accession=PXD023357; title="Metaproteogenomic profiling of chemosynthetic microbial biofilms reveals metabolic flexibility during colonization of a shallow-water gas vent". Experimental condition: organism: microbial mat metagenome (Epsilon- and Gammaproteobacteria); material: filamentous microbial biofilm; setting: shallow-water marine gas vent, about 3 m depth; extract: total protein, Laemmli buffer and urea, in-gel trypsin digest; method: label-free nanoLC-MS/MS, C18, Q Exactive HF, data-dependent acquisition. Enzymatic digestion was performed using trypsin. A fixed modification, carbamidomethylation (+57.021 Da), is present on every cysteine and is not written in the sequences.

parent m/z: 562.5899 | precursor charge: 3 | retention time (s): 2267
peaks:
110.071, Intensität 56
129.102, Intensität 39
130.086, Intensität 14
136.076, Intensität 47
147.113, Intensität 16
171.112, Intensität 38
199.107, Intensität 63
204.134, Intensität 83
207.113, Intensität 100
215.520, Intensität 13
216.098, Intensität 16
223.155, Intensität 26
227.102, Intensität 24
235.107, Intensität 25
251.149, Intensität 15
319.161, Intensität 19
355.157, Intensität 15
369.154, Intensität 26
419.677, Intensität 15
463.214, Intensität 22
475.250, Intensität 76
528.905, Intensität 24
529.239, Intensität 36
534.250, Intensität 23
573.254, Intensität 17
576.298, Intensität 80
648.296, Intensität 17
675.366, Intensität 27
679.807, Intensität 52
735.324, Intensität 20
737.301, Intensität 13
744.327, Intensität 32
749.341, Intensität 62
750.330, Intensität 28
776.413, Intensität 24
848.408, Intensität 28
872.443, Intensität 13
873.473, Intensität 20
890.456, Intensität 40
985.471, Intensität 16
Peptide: TPEGGVCHVTNAGSN[Deamidated]GK
Estimated confidence: 99%
Competing matches: none in contention
Chemical formula: C67H108N22O27S; Matched intensity: 55%; Cleavages seen: 13 of 16; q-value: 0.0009; Measured neutral mass: 1684.748 Da
Peak annotations:
110.071  imm. H
129.102  y1-H2O
130.086  y1-NH3
147.113  y1
171.112  a2
199.107  b2
204.134  y2
216.098  internal-TN
227.102  internal-PE
319.161  y3
419.677  b8 2+
463.214  y5
528.905  y16 3+
529.239  y16 3+ isotope
534.250  y6
573.254  y11 2+
648.296  y7
679.807  y14 2+
735.324  y15-H2O 2+
744.327  y15 2+
749.341  y8
848.408  y9
985.471  y10